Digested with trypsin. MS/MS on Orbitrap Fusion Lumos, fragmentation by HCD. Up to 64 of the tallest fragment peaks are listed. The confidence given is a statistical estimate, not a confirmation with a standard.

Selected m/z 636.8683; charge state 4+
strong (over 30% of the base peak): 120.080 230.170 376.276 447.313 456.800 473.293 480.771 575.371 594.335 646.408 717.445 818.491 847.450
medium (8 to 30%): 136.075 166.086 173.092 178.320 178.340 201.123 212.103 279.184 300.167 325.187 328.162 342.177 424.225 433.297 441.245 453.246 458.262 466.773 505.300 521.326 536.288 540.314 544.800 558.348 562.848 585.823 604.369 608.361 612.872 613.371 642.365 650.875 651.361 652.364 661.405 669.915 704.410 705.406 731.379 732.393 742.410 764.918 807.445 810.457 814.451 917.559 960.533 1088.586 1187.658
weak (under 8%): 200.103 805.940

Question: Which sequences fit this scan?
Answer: DK(+229.16)YPNLQVIGGNVVTAAQAK(+229.16), 0.98

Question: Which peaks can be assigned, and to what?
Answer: 136.075: imm Y; 173.092: internal TA; 200.103: internal AQ; 201.123: internal VT; 212.103: internal PN; 230.170: cleaved tag; 325.187: internal PNL; 328.162: internal GGNV; 342.177: internal IGGN; 376.276: y1; 424.225: b5^2+; 447.313: y2; 453.246: internal PNLQ; 473.293: b2; 480.771: b6^2+; 521.326: internal K(+229.16)Y; 536.288: b7-17^2+; 544.800: b7^2+; 558.348: y3-17; 575.371: y3; 585.823: b8-17^2+; 594.335: b8^2+; 608.361: a3; 642.365: b9-17^2+; 646.408: y4; 650.875: b9^2+; 717.445: y5; 764.918: b12^2+; 805.940: b13-17^2+; 814.451: b13^2+; 818.491: y6; 847.450: b5; 917.559: y7; 960.533: b6; 1088.586: b7; 1187.658: b8